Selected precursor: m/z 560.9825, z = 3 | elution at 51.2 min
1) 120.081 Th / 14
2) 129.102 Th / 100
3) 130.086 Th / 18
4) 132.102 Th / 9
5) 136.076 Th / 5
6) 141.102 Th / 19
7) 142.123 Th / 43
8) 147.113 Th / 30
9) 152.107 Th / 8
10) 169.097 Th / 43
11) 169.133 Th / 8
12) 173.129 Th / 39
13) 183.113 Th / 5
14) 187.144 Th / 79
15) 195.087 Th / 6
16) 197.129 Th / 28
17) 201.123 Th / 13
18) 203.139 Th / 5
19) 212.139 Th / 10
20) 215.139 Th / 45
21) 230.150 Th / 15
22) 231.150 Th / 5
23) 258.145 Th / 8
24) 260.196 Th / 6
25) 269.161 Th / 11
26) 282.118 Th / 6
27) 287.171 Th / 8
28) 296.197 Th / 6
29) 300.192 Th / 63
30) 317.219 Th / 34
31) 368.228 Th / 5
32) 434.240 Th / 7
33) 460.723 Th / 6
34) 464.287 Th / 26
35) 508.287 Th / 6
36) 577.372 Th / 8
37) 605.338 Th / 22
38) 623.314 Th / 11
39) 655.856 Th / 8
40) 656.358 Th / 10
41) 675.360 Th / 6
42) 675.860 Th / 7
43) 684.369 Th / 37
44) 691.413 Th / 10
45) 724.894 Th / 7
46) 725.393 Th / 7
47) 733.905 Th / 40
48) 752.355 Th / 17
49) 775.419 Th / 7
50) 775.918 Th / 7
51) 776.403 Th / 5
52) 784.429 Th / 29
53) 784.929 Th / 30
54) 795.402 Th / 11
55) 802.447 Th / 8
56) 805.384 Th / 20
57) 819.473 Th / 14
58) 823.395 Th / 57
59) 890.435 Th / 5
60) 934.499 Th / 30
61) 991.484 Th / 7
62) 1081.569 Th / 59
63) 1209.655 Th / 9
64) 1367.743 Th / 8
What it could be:
* ITVGTKFDQNLFGLK [near certain, 99%]
Molecular formula: C78H125N19O22
Calculated monoisotopic mass: 1679.9247 Da
Cleavages seen: 14 of 14
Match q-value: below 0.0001
Species: Frankia alni
Peaks accounted for: imm. F = 120.081, y1-H2O = 129.102, y1-NH3 = 130.086, y1 = 147.113, int TV-CO = 173.129, int TV-H2O = 183.113, a2 = 187.144, b2-H2O = 197.129, int TV = 201.123, int TK-H2O = 212.139, b2 = 215.139, int TK = 230.150, int TVG = 258.145, y2 = 260.196, int GTK-H2O = 269.161, int GTK = 287.171, b3-H2O = 296.197, y3-NH3 = 300.192, y3 = 317.219, int GTKF = 434.240, y4 = 464.287, y5 = 577.372, y10²⁺ = 605.338, y11²⁺ = 655.856, y11²⁺ isotope = 656.358, y12-H2O²⁺ = 675.360, y12-NH3²⁺ = 675.860, y12²⁺ = 684.369, y6 = 691.413, y13-H2O²⁺ = 724.894, y13-NH3²⁺ = 725.393, y13²⁺ = 733.905, y14-H2O²⁺ = 775.419, y14-NH3²⁺ = 775.918, y14²⁺ = 784.429, y14²⁺ isotope = 784.929, y7-NH3 = 802.447, y7 = 819.473, y8 = 934.499, y9 = 1081.569, y10 = 1209.655, y12 = 1367.743

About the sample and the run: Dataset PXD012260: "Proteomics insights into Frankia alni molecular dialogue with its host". Species sampled: Frankia alni ACN14a. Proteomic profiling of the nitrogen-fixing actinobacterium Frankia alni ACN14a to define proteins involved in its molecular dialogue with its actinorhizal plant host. Sample details: strain: ACN14a. The proteins underwent trypsin digestion. Spectra were acquired on Q Exactive.